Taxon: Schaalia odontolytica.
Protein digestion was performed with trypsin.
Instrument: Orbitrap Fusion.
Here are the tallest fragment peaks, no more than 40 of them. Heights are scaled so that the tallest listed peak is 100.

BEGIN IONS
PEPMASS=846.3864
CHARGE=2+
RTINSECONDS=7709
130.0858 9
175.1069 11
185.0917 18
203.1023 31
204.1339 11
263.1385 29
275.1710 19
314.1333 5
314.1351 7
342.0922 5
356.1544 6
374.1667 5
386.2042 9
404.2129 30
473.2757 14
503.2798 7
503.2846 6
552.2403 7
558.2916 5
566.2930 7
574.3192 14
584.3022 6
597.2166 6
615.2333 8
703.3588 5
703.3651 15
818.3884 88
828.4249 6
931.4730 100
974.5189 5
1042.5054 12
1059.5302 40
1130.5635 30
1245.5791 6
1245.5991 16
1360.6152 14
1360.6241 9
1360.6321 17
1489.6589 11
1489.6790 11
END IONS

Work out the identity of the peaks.
- y9, 931.47
- y8, 818.39
- y10, 1059.53
- b2, 203.10
- y11, 1130.56
- y4, 404.21
- y3, 275.17
- b2-H2O, 185.09
- y12, 1245.60
- y7, 703.37
- y6, 574.32
- y10-NH3, 1042.51
- a2, 175.11
- y2, 204.13
- y14, 1489.66
- y1-NH3, 130.09
- y4-H2O, 386.20
- y13, 1360.62
- b3-H2O, 314.14
- y5, 503.28

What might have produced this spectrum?
1. TTEDDAQIDEAVEAGK	near certain